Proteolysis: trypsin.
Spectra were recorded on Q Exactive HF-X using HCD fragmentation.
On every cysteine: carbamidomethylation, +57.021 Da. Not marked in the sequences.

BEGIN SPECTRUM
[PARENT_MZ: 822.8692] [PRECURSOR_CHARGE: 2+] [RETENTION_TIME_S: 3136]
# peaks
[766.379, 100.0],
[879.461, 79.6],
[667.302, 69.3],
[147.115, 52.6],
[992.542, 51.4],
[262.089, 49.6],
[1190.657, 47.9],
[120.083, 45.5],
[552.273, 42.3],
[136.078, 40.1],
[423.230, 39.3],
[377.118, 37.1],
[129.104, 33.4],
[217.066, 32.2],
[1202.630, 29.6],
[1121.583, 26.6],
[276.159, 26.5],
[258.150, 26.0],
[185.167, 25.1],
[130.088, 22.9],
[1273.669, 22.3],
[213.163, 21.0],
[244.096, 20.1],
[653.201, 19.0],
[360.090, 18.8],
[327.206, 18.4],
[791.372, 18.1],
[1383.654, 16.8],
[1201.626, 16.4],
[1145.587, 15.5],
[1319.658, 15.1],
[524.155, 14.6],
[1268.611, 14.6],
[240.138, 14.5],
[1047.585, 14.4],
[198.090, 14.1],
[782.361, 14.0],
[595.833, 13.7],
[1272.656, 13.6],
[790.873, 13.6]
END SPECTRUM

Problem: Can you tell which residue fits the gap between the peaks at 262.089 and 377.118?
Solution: The separation is 115.029, consistent with aspartate (D) at residue mass 115.027.

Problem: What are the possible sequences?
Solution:
- M[+15.9949]NDM[+15.9949]ELIVDEFEK (99%)

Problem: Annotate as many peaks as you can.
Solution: 120.083: imm(F) | 129.104: y1-H2O | 130.088: y1-NH3 | 147.115: y1 | 185.167: int IV-CO | 198.090: b2-CH4SO | 213.163: int IV | 258.150: y2-H2O | 262.089: b2 | 276.159: y2 | 360.090: b3-NH3 | 377.118: b3 | 423.230: y3 | 524.155: b4 | 552.273: y4 | 653.201: b5 | 667.302: y5 | 766.379: y6 | 790.873: p-CH4SO 2+ | 791.372: p-CH4SO 2+ iso1 | 879.461: y7 | 992.542: y8 | 1121.583: y9 | 1319.658: y11-CH4SO | 1383.654: y11

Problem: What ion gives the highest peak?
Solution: That peak, m/z 766.379, is y6: the last 6 residues (VDEFEK), charge 1+.

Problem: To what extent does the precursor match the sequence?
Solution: We calculate m/z 822.8602, so the error is +10.9 ppm.